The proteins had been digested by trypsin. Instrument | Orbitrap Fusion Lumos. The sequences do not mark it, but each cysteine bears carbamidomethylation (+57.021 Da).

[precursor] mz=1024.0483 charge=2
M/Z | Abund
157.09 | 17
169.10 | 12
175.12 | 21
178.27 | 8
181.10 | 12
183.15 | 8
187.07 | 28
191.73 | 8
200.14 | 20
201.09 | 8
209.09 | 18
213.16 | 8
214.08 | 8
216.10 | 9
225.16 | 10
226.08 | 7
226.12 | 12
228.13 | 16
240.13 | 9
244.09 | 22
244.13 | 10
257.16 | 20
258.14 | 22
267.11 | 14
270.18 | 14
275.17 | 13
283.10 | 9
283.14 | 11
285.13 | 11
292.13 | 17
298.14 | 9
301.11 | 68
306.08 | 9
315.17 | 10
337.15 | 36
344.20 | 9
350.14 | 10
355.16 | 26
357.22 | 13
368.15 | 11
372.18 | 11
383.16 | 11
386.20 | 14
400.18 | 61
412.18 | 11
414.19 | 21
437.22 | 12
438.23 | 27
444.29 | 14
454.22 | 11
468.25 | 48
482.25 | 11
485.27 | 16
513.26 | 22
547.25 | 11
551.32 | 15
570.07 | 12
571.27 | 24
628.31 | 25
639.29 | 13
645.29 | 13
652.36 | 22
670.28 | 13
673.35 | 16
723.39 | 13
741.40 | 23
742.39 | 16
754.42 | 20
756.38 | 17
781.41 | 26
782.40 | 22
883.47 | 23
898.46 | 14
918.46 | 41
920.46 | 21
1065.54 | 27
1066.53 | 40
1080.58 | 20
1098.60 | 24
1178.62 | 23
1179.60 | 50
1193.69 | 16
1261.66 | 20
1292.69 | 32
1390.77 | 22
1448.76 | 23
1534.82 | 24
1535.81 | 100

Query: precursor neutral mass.
Evaluating 2 × (m/z − 1.00728) gives 2046.082 Da.

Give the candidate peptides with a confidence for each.
VGENISGVILFHETLYQK
Match confidence: almost certain

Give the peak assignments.
301.11 -> int. GEN; 400.18 -> b4; 918.46 -> y7; 1065.54 -> y8; 438.23 -> y3; 781.41 -> y6; 1534.82 -> y13; 1178.62 -> y9; 513.26 -> b5; 258.14 -> a3; 652.36 -> y5; 1390.77 -> y11; 257.16 -> y2-H2O; 756.38 -> b8; 485.27 -> a5; 551.32 -> y4; 270.18 -> int. GVI; 275.17 -> y2; 368.15 -> int. HET; 383.16 -> b4-NH3; 350.14 -> int. HET-H2O; 283.10 -> int. GEN-H2O

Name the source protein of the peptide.
fructose-bisphosphate aldolase (g.16780, A0A1B6EJ67, Cuerna arida), residues 127 to 144; it is shared, with other genes numbering 1.

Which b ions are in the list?
b4, b5 and b8.

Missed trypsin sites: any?
None.

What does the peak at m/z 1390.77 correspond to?
At m/z 1390.77 the ion is y11, which denotes the last 11 residues (VILFHETLYQK), charge 1+.